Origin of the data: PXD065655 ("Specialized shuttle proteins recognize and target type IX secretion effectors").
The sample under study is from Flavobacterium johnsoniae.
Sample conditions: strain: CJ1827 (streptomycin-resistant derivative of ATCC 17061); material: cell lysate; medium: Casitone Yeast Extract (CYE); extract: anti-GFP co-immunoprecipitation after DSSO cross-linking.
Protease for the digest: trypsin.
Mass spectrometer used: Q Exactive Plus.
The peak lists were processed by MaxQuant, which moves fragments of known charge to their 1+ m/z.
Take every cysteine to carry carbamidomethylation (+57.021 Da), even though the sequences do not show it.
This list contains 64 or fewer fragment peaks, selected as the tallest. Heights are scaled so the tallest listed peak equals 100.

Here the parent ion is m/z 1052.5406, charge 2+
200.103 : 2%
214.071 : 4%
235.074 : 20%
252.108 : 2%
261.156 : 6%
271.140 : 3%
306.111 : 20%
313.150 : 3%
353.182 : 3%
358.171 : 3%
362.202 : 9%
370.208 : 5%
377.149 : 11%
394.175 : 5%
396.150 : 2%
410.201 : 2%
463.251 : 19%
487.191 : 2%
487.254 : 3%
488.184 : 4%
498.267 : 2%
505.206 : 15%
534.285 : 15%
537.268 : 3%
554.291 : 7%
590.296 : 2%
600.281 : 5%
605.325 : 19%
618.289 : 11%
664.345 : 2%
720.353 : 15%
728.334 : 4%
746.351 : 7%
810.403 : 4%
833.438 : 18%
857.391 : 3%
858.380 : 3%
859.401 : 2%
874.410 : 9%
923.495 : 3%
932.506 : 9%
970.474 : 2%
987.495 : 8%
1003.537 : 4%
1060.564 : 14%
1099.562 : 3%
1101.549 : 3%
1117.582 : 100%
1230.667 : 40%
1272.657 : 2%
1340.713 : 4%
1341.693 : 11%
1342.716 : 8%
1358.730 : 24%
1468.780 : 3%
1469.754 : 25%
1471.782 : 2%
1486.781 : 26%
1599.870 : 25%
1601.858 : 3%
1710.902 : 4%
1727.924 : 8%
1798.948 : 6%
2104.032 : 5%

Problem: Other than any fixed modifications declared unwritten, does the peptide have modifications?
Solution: Yes, it carries oxidation on M1.

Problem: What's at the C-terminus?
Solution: It is lysine (K).

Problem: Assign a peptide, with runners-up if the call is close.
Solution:
- M[Oxidation]SAAQLQQIGGAVLDAATTNK [secure]

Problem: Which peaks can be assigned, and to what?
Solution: 200.103 internal AQ; 235.074 b2; 261.156 y2; 271.140 internal AAQ; 306.111 b3; 313.150 b4-CH4SO; 358.171 internal SAAQ; 362.202 y3; 370.208 internal QLQ; 377.149 b4; 463.251 y4; 487.191 b5-H2O; 488.184 b5-NH3; 498.267 internal QLQQ; 505.206 b5; 534.285 y5; 554.291 b6-CH4SO; 590.296 a6; 600.281 b6-H2O; 605.325 y6; 618.289 b6; 720.353 y7; 728.334 b7-H2O; 746.351 b7; 833.438 y8; 857.391 b8-NH3; 874.410 b8; 923.495 b9-CH4SO; 932.506 y9; 970.474 b9-NH3; 987.495 b9; 1003.537 y10; 1060.564 y11; 1099.562 y12-H2O; 1101.549 b11; 1117.582 y12; 1230.667 y13; 1340.713 y14-H2O; 1341.693 y14-NH3; 1358.730 y14; 1468.780 y15-H2O; 1469.754 y15-NH3; 1486.781 y15; 1599.870 y16; 1710.902 y17-NH3; 1727.924 y17; 1798.948 y18

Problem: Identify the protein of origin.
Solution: Peptidase family M48 (SAMN05444388_115108, A0A1M5V2M0), residues 148 to 168.

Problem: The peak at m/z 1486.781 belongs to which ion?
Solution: The signal at m/z 1486.781 is annotated y15: the last 15 residues (QQIGGAVLDAATTNK), charge 1+.

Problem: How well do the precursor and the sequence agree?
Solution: Theory gives m/z 1052.5388; the error is then +1.7 ppm.